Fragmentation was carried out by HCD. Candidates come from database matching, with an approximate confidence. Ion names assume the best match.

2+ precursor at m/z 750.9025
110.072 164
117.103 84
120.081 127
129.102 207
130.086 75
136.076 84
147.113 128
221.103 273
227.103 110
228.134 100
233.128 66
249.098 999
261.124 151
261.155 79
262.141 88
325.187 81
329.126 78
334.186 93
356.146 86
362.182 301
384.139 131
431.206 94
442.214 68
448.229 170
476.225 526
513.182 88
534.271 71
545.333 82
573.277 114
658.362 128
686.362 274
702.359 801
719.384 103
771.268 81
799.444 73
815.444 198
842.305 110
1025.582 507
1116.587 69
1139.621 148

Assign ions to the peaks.
y1: 147.113
y2: 261.155
y4: 534.271
y6: 702.359
y7: 815.444
y9: 1025.582
y10: 1139.621
b2: 249.098
b3: 362.182
b4: 476.225
b5: 573.277
b6: 686.362
b7: 799.444
y1-H2O: 129.102
y1-NH3: 130.086
a2: 221.103
a3: 334.186
a4: 448.229
a6: 658.362
int. IN: 228.134
int. INP: 325.187
int. PAC(cam): 329.126
int. LPAC(cam): 442.214
imm(H): 110.072

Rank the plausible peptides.
(pyro)-QHINPLLPAC(cam)LNK
Confidence: secure

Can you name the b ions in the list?
b2, b3, b4, b5, b6 and b7.

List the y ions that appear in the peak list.
y1, y2, y4, y6, y7, y9 and y10.

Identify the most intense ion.
It is b2 at m/z 249.098: the first 2 residues (QH), charge 1+.

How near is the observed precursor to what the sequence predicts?
The calculated m/z equals 750.9032; accordingly, the error equals -0.9 ppm.